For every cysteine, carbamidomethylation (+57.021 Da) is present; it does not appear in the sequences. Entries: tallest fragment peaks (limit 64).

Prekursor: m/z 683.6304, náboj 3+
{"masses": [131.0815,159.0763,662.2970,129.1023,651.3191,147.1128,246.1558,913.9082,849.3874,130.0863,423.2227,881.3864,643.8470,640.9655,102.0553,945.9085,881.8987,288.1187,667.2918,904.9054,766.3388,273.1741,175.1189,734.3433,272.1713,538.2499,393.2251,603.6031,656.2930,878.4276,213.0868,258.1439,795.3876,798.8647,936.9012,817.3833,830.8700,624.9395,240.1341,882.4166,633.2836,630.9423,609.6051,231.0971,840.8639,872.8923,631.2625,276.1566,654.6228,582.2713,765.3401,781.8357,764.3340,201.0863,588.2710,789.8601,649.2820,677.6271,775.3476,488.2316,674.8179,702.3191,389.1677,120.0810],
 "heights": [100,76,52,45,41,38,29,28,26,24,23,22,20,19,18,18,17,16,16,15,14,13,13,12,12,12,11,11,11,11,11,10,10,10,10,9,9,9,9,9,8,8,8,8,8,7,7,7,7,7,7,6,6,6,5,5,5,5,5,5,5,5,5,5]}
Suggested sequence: SAETEKEM(ox)ANM(ox)KEDFEK [confident]
Modifications: oxidation on M8 and oxidation on M11
Chemical formula: C83H133N21O35S2
Monoisotopic mass: 2047.8714 Da
Mass error: -1.0 ppm
Share of listed intensity explained: 67%
Backbone bonds with an ion: 12 of 16
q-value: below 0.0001
Measured neutral mass: 2047.869 Da
Residues the ladder does not order: K6-E7, M8-M11
Annotated peaks:
ion	m/z
a2	131.0815
b2	159.0763
precursor-CH4SO(3+)	662.2970
y1-H2O	129.1023
y1	147.1128
y15-CH4SO(2+)	913.9082
y14-CH4SO(2+)	849.3874
y1-NH3	130.0863
y3	423.2227
y14(2+)	881.3864
immonium E	102.0553
y15(2+)	945.9085
b3	288.1187
y5	667.2918
y12(2+)	766.3388
y12-CH4SO(2+)	734.3433
y4	538.2499
y7-CH4SO	878.4276
internal ET-H2O	213.0868
y2-H2O	258.1439
y6	795.3876
y13-CH4SO(2+)	798.8647
y15-H2O(2+)	936.9012
y13(2+)	830.8700
y15(3+)	630.9423
internal ET	231.0971
y2	276.1566
y16(3+)	654.6228
internal AE	201.0863
y5-H2O	649.2820
precursor-H2O(3+)	677.6271
b7	775.3476
internal ETEK	488.2316
b4	389.1677
immonium F	120.0810

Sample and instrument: Organism of origin: Mus musculus. Sample conditions: genotype: wild type; material: skeletal muscle; extract: integral membrane fraction (carbonate-extracted); time: adult. Digest: trypsin.